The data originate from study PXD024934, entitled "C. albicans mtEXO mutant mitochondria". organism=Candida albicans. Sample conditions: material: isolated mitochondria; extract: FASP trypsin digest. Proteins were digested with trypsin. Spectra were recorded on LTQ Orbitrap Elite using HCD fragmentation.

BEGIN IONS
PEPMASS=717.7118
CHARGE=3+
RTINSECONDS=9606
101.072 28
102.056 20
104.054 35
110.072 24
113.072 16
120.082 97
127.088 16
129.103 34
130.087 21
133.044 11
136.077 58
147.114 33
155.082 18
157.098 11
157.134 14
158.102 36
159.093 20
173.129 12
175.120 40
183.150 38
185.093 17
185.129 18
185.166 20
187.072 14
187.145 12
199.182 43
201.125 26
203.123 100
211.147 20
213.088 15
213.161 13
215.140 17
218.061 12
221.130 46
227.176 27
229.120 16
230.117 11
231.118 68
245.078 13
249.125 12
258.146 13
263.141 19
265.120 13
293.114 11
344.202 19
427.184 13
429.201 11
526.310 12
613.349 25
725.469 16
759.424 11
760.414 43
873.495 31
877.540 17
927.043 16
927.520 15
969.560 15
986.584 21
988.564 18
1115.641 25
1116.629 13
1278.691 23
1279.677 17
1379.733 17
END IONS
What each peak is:
y1 +R: 175.120
y4 +HTL: 526.310
y5 +S: 613.349
y6 +F: 760.414
y7 +L: 873.495
y8 +L: 986.584
y10 +YE: 1278.691
y11 +T: 1379.733
b2 +MV: 231.118
b3 +I: 344.202
y8-NH3: 969.560
a2: 203.123
internal LA-CO: 157.134
internal LA: 185.129
internal VI-CO: 185.166
internal AD: 187.072
internal TL-CO: 187.145
internal IL-CO: 199.182
internal VI: 213.161
internal TL: 215.140
internal IL: 227.176
internal DE: 245.078
internal TY: 265.120
internal YE: 293.114
internal LADE: 429.201
imm(E): 102.056
imm(M): 104.054
imm(H): 110.072
imm(F): 120.082
imm(Y): 136.077
Ranking: {"MVILADETYELLFSHTLR": "99%"}
Modifications: none | Calculated monoisotopic mass: 2150.1082 Da | Precursor error: +2.5 ppm | Protein's organism: Candida albicans | Observed mass: 2150.114 Da | Residues the ladder does not order: M1-V2, L4-E7, Y9-E10, H15-L17